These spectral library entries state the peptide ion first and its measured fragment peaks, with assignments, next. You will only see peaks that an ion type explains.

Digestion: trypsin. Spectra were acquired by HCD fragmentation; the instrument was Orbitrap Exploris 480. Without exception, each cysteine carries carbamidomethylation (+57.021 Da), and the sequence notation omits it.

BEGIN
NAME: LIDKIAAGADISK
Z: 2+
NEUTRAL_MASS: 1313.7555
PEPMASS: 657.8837
m/z;abundance;Annotation
216.135;59;y2-H2O
227.176;162;b2
234.145;315;y2
244.129;471;DK internal
315.131;41;AGAD internal
329.219;27;y3-H2O
342.203;139;b3
347.230;161;y3
357.214;111;IDK internal
428.251;36;DKIA internal
462.257;77;y4
470.298;166;b4
487.288;117;y10++
533.294;37;y5
544.802;203;y11++
555.387;51;a5
565.372;121;b5-H2O
583.382;293;b5
590.315;248;y6
601.343;82;y12++
654.419;123;b6
661.352;337;y7
714.378;33;y8-H2O
725.456;75;b7
732.389;1000;y8
827.463;33;y9-H2O
845.473;580;y9
853.514;29;b9
968.542;182;b10
973.568;118;y10
1070.583;56;y11-H2O
1081.627;40;b11
1088.596;386;y11
1168.659;18;b12
END
Certainty: 0.99